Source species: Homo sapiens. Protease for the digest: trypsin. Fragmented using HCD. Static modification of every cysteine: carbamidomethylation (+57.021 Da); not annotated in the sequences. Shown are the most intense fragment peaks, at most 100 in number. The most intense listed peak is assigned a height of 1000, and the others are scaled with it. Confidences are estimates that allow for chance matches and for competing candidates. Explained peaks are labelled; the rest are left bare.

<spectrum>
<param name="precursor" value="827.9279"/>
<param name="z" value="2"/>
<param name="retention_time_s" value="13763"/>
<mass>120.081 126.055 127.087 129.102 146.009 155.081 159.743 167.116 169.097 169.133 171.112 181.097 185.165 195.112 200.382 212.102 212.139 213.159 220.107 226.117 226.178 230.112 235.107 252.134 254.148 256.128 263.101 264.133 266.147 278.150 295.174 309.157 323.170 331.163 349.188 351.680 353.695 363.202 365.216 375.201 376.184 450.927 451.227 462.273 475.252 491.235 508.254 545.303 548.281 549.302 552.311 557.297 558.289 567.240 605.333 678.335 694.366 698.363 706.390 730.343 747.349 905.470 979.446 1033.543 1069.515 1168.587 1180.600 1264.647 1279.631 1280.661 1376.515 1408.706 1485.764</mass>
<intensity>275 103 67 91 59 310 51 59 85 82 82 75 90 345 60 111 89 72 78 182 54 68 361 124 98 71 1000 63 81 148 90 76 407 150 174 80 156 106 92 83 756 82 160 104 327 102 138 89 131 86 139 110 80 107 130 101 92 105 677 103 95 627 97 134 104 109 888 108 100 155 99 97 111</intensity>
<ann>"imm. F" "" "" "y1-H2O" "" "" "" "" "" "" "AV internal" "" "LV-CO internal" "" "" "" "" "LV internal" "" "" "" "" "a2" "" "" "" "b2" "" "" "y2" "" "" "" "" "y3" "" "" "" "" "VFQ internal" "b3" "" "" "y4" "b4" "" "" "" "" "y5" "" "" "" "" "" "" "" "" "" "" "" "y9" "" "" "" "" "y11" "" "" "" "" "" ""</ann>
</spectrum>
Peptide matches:
- N[+0.9840]FLVFQGAVESIAMK (confidence 99%)
PTMs: deamidation on N1
Elemental formula: C76H119N17O22S
Mass error: -1.4 ppm
Matched intensity: 42%
Bonds covered: 8 of 14
Protein match: Structural maintenance of chromosomes protein 1A (SMC1A, Q14683)
Position in protein: 132-146
Organism: Homo sapiens
Measured neutral mass: 1653.841 Da
Order not fixed by the main ion series: N1-F2, F5-Q6, G7-E10, M14-K15